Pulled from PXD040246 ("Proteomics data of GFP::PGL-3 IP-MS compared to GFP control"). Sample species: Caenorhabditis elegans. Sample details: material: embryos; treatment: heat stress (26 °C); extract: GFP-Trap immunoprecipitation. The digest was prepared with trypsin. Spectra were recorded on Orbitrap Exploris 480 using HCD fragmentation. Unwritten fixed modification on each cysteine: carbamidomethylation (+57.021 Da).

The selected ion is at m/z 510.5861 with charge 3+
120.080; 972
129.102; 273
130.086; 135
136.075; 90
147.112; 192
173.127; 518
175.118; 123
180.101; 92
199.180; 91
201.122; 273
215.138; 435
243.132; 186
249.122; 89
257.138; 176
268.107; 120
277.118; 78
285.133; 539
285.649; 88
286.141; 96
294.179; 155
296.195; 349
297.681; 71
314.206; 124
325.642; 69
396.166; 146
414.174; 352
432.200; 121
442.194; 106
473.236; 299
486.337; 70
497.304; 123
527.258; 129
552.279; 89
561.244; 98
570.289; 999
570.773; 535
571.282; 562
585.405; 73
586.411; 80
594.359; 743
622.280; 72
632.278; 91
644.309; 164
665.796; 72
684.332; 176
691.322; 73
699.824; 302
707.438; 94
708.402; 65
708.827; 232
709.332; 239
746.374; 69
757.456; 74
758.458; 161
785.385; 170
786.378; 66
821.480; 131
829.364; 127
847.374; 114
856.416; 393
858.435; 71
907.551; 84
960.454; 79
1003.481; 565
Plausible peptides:
  IEFHFATNP[Oxidation]YFK (55%)
Labelled peaks:
120.080; 972 "imm(F)"
129.102; 273 "y1-H2O"
130.086; 135 "y1-NH3"
136.075; 90 "imm(Y)"
147.112; 192 "y1"
173.127; 518 "?"
175.118; 123 "?"
180.101; 92 "?"
199.180; 91 "?"
201.122; 273 "?"
215.138; 435 "a2"
243.132; 186 "b2"
249.122; 89 "internal EF-CO"
257.138; 176 "internal FH-CO"
268.107; 120 "?"
277.118; 78 "internal EF"
285.133; 539 "internal FH"
285.649; 88 "y4++"
286.141; 96 "?"
294.179; 155 "y2"
296.195; 349 "?"
297.681; 71 "?"
314.206; 124 "?"
325.642; 69 "?"
396.166; 146 "internal EFH-H2O"
414.174; 352 "internal EFH"
432.200; 121 "internal FHF"
442.194; 106 "?"
473.236; 299 "?"
486.337; 70 "?"
497.304; 123 "?"
527.258; 129 "b4"
552.279; 89 "y4-H2O"
561.244; 98 "internal EFHF"
570.289; 999 "y4"
570.773; 535 "y9++"
571.282; 562 "?"
585.405; 73 "?"
586.411; 80 "?"
594.359; 743 "?"
622.280; 72 "?"
632.278; 91 "?"
644.309; 164 "y10++"
665.796; 72 "?"
684.332; 176 "y5"
691.322; 73 "?"
699.824; 302 "y11-H2O++"
707.438; 94 "?"
708.402; 65 "?"
708.827; 232 "y11++"
709.332; 239 "y11++ 13C"
746.374; 69 "?"
757.456; 74 "?"
758.458; 161 "?"
785.385; 170 "y6"
786.378; 66 "?"
821.480; 131 "?"
829.364; 127 "?"
847.374; 114 "?"
856.416; 393 "y7"
858.435; 71 "?"
907.551; 84 "?"
960.454; 79 "b8"
1003.481; 565 "y8"